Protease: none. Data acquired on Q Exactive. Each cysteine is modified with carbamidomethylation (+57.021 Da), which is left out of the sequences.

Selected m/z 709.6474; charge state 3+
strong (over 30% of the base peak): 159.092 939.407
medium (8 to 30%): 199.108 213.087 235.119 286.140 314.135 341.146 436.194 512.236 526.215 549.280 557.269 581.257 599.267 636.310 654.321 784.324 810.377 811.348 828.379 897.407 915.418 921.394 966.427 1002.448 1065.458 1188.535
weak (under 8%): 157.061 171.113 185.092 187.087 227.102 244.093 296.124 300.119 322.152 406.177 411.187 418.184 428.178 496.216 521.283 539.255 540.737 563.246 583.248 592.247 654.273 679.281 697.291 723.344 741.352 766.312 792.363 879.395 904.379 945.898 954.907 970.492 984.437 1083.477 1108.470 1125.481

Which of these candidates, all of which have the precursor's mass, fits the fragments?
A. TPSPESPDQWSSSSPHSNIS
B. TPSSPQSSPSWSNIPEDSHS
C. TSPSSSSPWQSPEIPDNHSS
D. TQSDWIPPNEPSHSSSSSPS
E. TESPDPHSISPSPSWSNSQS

Option A.

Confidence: 0.98
Fragment annotation:
  159.092 imm(W)
  939.407 b9
  654.321 y6
  1002.448 y10
  599.267 b6
  811.348 b8
  915.418 y9
  828.379 y8
  921.394 y17++
  897.407 y9-H2O
  581.257 b6-H2O
  199.108 b2
  314.135 int SPE
  810.377 y8-H2O
  512.236 b5
  235.119 int PH
  341.146 int PDQ
  549.280 int PHSNI
  526.215 int PESPD
  213.087 int PD
  636.310 y6-H2O
  557.269 y5
  286.140 b3
  436.194 int PHSN
  1188.535 y11
  185.092 int PS
  723.344 y7-H2O
  741.352 y7
  227.102 int PE
  171.113 a2
  296.124 int SPE-H2O
  984.437 y10-H2O
  954.907 b18++
  945.898 b18-H2O++
  1125.481 b10
  428.178 int SPDQ
  300.119 int SPD
  244.093 int DQ
  539.255 y5-H2O
  654.273 int PESPDQ
  411.187 int PSPE
  322.152 int SPH